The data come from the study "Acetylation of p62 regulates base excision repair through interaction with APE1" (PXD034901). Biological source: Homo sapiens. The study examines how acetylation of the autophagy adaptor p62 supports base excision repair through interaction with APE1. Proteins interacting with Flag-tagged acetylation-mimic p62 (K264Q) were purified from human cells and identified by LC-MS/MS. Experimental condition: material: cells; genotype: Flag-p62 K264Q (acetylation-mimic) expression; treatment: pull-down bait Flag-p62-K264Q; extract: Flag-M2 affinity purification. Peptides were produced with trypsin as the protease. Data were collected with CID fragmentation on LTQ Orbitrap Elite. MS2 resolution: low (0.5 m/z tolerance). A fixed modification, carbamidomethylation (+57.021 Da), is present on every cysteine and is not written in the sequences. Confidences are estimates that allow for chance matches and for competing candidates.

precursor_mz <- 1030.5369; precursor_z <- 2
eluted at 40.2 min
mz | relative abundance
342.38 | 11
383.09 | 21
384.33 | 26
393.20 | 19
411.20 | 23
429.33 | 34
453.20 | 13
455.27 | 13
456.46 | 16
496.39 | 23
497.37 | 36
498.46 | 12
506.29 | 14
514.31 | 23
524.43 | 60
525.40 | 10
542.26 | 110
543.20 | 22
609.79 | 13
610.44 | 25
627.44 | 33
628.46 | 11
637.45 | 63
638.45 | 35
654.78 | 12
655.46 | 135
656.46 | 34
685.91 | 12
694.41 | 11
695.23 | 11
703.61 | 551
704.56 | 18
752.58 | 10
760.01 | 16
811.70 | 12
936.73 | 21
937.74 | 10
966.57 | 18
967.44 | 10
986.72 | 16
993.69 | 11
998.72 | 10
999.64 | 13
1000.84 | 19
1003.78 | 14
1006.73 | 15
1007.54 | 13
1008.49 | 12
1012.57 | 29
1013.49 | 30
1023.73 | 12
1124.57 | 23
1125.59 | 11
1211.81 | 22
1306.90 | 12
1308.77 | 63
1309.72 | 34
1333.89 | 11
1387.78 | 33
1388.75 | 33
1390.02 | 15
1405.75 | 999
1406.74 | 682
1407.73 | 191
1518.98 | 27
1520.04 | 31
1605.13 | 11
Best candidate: no peptide assigned
Neutral mass: 2059.059 Da